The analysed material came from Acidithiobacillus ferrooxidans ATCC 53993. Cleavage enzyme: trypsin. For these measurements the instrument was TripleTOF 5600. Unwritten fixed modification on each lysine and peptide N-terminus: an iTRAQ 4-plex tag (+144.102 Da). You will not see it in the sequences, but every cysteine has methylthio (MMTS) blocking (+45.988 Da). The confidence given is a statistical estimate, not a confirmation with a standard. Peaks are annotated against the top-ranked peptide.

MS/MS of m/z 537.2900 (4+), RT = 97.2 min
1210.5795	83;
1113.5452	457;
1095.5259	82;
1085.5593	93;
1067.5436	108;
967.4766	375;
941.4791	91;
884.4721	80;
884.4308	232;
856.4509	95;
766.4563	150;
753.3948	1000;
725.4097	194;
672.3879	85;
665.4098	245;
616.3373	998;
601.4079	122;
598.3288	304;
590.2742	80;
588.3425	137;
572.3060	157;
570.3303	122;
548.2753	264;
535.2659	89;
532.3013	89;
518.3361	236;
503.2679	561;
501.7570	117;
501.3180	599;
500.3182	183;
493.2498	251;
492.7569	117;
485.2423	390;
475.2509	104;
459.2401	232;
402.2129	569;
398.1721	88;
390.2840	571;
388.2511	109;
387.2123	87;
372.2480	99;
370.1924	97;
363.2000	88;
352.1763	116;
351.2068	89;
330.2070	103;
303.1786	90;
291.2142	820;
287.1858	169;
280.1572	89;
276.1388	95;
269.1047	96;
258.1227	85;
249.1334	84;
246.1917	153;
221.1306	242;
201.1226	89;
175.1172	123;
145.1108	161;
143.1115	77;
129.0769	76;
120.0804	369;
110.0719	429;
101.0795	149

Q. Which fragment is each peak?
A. {"y1 +K": 291.2142, "y2 +V": 390.2840, "y3 +Q": 518.3361, "y4 +F": 665.4098, "y5 +T": 766.4563, "b2 +AA": 287.1858, "b3 +D": 402.2129, "b4 +T": 503.2679, "b5 +L": 616.3373, "b6 +H": 753.3948, "b7 +M": 884.4308, "b8++ +T": 493.2498, "b9 +Q": 1113.5452, "b10 +P": 1210.5795, "y3-NH3": 501.3180, "b4-H2O": 485.2423, "b5-H2O": 598.3288, "b8-H2O": 967.4766, "b9-H2O": 1095.5259, "b9-H2O++": 548.2753, "a5": 588.3425, "a6": 725.4097, "a7": 856.4509, "int. VT": 201.1226, "int. HM": 269.1047, "immonium H": 110.0719, "immonium F": 120.0804, "whole tag": 145.1108}

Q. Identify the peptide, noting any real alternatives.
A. AADTLHMTQPAVTFQVK
ID confidence: very strong
Next best: none

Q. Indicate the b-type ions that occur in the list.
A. b2, b3, b4, b5, b6, b7, b8, b9 and b10.

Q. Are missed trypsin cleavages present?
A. No.